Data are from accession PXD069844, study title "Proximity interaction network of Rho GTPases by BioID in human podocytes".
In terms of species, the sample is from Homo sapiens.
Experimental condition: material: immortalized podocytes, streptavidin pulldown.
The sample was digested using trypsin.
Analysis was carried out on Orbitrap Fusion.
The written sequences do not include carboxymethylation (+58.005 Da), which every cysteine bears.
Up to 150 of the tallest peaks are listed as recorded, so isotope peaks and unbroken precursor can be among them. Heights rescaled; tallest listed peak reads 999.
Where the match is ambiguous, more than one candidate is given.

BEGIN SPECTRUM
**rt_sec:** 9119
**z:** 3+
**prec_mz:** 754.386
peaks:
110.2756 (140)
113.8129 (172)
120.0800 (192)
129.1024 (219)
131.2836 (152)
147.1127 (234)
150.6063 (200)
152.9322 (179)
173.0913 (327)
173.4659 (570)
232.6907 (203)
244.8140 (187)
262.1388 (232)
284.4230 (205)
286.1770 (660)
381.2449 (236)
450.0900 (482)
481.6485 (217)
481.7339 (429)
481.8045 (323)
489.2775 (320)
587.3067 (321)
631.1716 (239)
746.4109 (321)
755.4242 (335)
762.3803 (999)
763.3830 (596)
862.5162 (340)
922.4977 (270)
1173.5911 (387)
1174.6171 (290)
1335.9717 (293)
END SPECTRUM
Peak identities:
ion	m/z
y1+ +K	147.11
y2+ +D	262.14
y7+	762.38
y11+	1173.59
y11++	587.31
b2+ +TA	173.09
b3+ +L	286.18
y1-H2O+	129.10
b4-H2O+	381.24
imm(F)	120.08
y7+ isotope	763.38
First choice: TALLQGFELDPSNLGGWSLDK
Match confidence: highly likely, 90%
Matched intensity: 43%
Bond coverage: 6 of 20
Residues whose order the peaks leave open: T1-A2, L4-D10, P11-L14, G15-L19